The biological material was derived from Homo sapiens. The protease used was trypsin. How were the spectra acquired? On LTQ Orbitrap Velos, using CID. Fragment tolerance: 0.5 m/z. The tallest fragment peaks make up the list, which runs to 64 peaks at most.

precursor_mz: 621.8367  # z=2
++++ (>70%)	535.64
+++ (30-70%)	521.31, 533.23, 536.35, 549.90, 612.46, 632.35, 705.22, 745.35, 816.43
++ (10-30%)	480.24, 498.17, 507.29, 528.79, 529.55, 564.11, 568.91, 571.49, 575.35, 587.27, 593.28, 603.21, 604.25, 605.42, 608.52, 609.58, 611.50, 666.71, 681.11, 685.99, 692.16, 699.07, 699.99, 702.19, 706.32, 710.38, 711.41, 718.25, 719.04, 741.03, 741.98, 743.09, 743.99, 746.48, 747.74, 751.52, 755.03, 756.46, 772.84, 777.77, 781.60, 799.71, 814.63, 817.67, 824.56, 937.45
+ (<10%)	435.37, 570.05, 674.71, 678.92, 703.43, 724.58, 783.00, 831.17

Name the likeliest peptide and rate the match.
{"SGGPQALVNIMR": "very high"}

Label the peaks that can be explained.
533.23 y4, 632.35 y5, 745.35 y6, 816.43 y7, 521.31 y9++, 549.90 y10++, 498.17 b6, 710.38 b8, 937.45 b10, 593.28 b7-H2O, 612.46 prec-H2O++, 711.41 b8 isotope, 746.48 y6 isotope

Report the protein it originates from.
Catenin beta-1 (CTNNB1, P35222), residues 318 to 329.

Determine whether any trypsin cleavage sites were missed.
No, none.

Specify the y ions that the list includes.
y4, y5, y6, y7, y9 and y10.

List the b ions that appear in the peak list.
b6, b8 and b10.